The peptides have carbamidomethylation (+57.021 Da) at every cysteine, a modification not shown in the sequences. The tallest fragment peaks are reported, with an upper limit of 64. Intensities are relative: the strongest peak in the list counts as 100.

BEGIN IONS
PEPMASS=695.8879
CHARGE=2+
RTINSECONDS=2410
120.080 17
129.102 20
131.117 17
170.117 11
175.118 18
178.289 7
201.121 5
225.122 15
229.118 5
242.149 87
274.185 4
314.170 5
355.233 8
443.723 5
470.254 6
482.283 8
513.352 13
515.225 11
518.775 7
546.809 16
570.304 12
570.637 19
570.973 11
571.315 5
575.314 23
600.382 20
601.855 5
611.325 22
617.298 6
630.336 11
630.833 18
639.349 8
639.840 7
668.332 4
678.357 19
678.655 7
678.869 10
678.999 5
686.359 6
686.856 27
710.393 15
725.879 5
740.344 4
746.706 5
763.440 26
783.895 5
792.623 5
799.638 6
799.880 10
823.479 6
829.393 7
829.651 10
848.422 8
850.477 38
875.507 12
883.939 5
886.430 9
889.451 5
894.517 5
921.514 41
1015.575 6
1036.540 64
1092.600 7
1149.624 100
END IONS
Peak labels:
| m/z | ion |
|---|---|
| 175.118 | y1 |
| 201.121 | internal-LD-CO |
| 225.122 | b2-NH3 |
| 229.118 | internal-LD |
| 242.149 | b2 |
| 355.233 | b3 |
| 470.254 | b4 |
| 513.352 | y4 |
| 518.775 | y9 2+ |
| 575.314 | y10 2+ |
| 600.382 | y5 |
| 630.336 | y11-H2O 2+ |
| 630.833 | y11-NH3 2+ |
| 639.349 | y11 2+ |
| 763.440 | y6 |
| 850.477 | y7 |
| 921.514 | y8 |
| 1036.540 | y9 |
| 1149.624 | y10 |
Likeliest peptide: LQLDASYSPIKR
Est. probability: 0.99
Modified residues: none
Molecular formula: C62H103N17O19
Precursor mass error: -0.3 ppm
Bonds covered: 9 of 11
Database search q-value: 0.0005

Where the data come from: Digested with trypsin. Instrument = LTQ Orbitrap; fragmentation = HCD.